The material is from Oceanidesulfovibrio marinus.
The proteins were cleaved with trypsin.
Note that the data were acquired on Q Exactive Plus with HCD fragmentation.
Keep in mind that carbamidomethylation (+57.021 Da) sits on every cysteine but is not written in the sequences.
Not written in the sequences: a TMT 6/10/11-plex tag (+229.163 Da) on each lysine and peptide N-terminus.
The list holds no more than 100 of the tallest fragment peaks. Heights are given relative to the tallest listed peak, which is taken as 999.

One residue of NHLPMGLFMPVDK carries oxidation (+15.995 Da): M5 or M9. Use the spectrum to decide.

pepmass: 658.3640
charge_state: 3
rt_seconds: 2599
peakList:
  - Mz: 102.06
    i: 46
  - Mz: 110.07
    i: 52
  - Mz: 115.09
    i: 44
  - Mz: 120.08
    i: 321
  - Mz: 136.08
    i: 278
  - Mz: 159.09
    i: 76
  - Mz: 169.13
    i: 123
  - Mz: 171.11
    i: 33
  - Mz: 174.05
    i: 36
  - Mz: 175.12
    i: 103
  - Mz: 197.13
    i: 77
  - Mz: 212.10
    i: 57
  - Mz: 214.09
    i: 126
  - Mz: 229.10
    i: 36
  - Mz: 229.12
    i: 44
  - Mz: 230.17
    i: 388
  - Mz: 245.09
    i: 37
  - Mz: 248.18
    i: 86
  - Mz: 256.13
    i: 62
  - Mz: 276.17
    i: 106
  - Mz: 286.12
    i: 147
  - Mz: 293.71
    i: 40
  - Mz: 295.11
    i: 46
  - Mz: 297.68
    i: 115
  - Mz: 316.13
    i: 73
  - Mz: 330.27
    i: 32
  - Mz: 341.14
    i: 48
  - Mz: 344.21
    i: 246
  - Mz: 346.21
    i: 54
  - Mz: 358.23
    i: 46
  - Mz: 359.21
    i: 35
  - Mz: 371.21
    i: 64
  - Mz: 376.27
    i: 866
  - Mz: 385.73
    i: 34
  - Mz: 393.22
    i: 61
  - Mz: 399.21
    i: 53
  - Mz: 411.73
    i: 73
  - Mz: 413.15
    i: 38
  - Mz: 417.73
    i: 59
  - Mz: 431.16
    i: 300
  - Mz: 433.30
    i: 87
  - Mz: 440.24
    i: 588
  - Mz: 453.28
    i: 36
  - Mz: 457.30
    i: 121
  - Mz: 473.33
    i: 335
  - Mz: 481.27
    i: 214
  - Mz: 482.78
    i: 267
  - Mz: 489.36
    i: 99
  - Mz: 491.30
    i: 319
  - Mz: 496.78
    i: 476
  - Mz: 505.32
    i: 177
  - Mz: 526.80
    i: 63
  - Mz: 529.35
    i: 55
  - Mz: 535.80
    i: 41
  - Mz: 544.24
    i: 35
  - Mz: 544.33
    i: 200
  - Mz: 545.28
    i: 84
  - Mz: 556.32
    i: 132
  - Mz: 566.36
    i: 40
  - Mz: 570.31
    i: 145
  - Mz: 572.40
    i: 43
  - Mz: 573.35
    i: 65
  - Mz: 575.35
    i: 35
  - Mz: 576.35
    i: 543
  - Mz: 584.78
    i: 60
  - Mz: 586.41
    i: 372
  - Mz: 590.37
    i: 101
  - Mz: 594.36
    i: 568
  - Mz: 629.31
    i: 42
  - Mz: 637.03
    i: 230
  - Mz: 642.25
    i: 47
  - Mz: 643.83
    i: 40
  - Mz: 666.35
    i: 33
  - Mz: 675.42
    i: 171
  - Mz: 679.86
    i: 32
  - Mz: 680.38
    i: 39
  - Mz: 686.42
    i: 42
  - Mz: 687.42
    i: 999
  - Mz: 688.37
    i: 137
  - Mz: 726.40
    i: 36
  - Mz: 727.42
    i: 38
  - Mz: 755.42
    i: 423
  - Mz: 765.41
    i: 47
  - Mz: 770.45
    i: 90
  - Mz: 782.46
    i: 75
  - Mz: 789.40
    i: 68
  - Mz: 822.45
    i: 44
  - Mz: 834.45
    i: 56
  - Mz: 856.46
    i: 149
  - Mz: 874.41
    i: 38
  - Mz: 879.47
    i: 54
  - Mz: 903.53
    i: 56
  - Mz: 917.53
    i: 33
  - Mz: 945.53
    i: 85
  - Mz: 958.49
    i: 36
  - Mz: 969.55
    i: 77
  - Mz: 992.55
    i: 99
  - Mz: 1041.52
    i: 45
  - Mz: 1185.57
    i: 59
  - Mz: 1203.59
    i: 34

The modification lies on M9, hence NHLPMGLFM[Oxidation]PVDK. Localization to M9 is in line with b6^2 at 440.24, b7^2 at 496.78 and b8^2 at 570.31; localization to M5 is not.

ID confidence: 99%
Explained peaks: 376.27 -> y1 +K | 491.30 -> y2 +D | 590.37 -> y3 +V | 687.42 -> y4 +P | 417.73 -> y5^2 +M[Oxidation] | 344.21 -> b1 +N | 481.27 -> b2 +H | 594.36 -> b3 +L | 297.68 -> b3^2 | 346.21 -> b4^2 +P | 822.45 -> b5 +M | 411.73 -> b5^2 | 879.47 -> b6 +G | 440.24 -> b6^2 | 992.55 -> b7 +L | 496.78 -> b7^2 | 570.31 -> b8^2 +F | 643.83 -> b9^2 +M[Oxidation] | 573.35 -> y3-NH3 | 385.73 -> y5-CH4SO^2 | 917.53 -> y6-CH4SO | 453.28 -> a2 | 566.36 -> a3 | 637.03 -> parent-CH4SO^3 | 169.13 -> internal-PV-CO | 171.11 -> internal-GL | 197.13 -> internal-PV | 229.10 -> internal-PM | 245.09 -> internal-M[Oxidation]P | 286.12 -> internal-PMG | 295.11 -> internal-FM[Oxidation] | 399.21 -> internal-LPMG | 110.07 -> H immonium | 120.08 -> F immonium | 230.17 -> tag ion